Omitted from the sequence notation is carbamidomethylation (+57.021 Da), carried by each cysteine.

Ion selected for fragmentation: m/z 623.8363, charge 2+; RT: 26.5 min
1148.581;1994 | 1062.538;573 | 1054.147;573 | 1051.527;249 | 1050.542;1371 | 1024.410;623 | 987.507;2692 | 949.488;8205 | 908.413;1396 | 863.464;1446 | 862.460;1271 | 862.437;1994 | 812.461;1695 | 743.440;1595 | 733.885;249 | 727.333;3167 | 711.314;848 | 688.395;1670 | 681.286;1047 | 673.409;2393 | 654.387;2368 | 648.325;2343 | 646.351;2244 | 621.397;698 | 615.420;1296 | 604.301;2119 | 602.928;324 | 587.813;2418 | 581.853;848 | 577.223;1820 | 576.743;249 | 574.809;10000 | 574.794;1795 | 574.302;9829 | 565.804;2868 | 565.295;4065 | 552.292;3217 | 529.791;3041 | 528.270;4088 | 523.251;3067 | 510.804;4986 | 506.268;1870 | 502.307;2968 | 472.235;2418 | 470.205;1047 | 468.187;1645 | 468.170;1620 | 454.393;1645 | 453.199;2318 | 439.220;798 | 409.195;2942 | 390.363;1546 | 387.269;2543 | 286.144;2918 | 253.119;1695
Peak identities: y3 387.27; y4 502.31; y6 688.40; y8 862.46; y9 949.49; y10 1050.54; y11++ 574.30; b5 472.24; y11-H2O++ 565.30; y11++ iso1 574.81
Candidates:
1. VPTSSSSVDVLR (confidence 99%)
Chemical formula: C52H91N15O20 | Monoisotopic mass: 1245.6565 Da | Precursor error: +1.3 ppm | Matched intensity: 35% | Bond coverage: 8 of 11 | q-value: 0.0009 | From protein: Pherophorin domain-containing protein (CHLRE_10g452250v5, A8I011) | Protein positions: 458-469 | Organism: Chlamydomonas reinhardtii

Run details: Sample organism: Chlamydomonas reinhardtii. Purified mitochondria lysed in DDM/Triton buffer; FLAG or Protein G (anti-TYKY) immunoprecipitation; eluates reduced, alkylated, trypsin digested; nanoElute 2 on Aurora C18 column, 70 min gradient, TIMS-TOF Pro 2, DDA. Sample details: material: purified mitochondria; extract: immunoprecipitation eluate. Digested with trypsin. The spectra were recorded on Q Exactive.